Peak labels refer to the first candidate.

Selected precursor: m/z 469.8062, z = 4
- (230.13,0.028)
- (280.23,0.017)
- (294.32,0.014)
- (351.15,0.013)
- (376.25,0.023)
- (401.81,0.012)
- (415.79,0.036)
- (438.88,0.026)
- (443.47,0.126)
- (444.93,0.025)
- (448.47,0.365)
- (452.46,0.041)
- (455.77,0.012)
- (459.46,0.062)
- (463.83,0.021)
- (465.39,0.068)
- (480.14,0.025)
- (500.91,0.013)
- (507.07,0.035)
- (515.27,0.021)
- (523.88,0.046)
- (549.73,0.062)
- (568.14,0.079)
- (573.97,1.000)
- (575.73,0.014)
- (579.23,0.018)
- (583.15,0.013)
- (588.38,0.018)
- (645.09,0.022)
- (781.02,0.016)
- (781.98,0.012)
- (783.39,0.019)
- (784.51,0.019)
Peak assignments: 376.25 is y(1) | 459.46 is y(4)(2+) | 523.88 is y(5)(2+) | 415.79 is b(3)(2+) | 465.39 is precursor-18(4+)
Top hit: (+229.16)-K(+229.16)NEEALK(+229.16)K(+229.16)
Probability correct: 90%
Runners-up: none
Backbone bonds with an ion: 3 of 7
Organism: Mus musculus
Observed mass: 1875.196 Da

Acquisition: This sample is of Mus musculus origin. Digestion was done with trypsin. The method of fragmentation was CID. MS2 resolution: low (0.5 m/z tolerance).